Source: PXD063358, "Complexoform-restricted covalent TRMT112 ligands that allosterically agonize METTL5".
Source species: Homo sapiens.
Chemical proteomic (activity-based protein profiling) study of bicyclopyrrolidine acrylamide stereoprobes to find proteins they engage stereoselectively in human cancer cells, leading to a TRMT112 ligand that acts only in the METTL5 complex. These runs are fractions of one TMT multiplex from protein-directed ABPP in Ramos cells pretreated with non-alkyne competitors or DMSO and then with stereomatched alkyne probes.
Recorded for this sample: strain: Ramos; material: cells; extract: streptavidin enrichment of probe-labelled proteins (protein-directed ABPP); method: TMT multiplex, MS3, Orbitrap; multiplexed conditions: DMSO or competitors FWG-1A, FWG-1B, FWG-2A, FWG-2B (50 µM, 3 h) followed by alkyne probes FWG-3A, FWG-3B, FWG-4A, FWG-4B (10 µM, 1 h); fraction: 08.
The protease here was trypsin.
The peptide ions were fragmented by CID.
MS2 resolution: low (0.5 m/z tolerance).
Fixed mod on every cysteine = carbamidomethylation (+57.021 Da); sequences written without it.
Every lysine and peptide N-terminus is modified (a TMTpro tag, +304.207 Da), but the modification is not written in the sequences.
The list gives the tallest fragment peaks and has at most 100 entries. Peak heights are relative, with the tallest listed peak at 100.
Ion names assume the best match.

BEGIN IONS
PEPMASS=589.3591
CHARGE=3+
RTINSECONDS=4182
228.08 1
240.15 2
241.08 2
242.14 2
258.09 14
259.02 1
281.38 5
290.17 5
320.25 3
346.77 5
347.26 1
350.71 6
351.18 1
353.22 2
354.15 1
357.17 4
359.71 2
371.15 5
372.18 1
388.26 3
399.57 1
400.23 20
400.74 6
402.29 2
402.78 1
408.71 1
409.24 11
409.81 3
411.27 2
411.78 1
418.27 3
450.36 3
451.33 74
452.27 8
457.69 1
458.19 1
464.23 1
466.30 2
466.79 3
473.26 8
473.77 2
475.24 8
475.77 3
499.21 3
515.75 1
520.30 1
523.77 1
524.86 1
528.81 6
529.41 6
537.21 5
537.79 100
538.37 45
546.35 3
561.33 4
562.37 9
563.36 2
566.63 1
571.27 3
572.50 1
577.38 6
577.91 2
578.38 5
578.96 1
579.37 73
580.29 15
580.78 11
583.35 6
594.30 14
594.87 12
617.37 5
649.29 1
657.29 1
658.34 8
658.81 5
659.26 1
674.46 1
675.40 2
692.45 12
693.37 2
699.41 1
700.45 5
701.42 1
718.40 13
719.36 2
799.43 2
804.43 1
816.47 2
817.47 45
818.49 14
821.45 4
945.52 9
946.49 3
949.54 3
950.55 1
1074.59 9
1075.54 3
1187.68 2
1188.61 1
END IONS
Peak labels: 451.33 = y1 +K; 579.37 = y2 +Q; 290.17 = y2++; 692.45 = y3 +L; 346.77 = y3++; 821.45 = y4 +E; 411.27 = y4++; 949.54 = y5 +Q; 475.24 = y5++; 418.27 = b1 +L; 546.35 = b2 +Q; 617.37 = b3 +A; 718.40 = b4 +T; 817.47 = b5 +V; 409.24 = b5++; 945.52 = b6 +Q; 473.26 = b6++; 1074.59 = b7 +E; 537.79 = b7++; 1187.68 = b8 +L; 594.30 = b8++; 658.34 = b9++ +Q; 561.33 = y2-H2O; 562.37 = y2-NH3; 700.45 = b4-H2O; 400.23 = b5-H2O++; 528.81 = b7-H2O++; 452.27 = y1 13C; 563.36 = y2-NH3 13C; 580.29 = y2 13C; 693.37 = y3 13C; 701.42 = b4-H2O 13C; 719.36 = b4 13C; 818.49 = b5 13C; 946.49 = b6 13C; 950.55 = y5 13C; 1075.54 = b7 13C; 1188.61 = b8 13C
Matches:
1) LQATVQELQK | secure
Monoisotopic mass: 1765.0595 Da; Bond coverage: 9 of 9; From protein: Coronin-1A (CORO1A, P31146); Species: Homo sapiens